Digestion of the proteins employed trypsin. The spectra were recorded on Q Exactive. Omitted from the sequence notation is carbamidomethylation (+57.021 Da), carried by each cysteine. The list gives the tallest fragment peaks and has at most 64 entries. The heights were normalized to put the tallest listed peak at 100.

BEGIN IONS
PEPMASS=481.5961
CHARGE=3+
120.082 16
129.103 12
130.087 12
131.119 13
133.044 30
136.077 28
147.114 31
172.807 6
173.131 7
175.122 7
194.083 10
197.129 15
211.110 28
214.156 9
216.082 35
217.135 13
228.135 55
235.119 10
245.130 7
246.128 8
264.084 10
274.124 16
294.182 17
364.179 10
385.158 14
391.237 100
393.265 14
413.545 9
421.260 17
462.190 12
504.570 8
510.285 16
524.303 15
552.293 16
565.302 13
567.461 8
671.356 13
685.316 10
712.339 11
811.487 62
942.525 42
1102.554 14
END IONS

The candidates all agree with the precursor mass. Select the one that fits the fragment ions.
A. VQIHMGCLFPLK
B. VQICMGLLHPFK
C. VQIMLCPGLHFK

Choose B, VQICMGLLHPFK. b and y ions matched to peaks: 3 for A, 7 for B and 4 for C.

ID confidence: near certain, 99%
Ion assignments:
mz,ion
120.082,Imm-F
129.103,y(1)-H2O
130.087,y(1)-NH3
133.044,Imm-C(cam)
147.114,y(1)
211.110,b(2)-NH3
217.135,int. PF-CO
228.135,b(2)
235.119,int. HP
245.130,int. PF
246.128,int. IC-CO
274.124,int. IC
294.182,y(2)
391.237,y(3)
421.260,int. GLLH
510.285,y(4)-H2O
811.487,y(7)
942.525,y(8)
1102.554,y(9)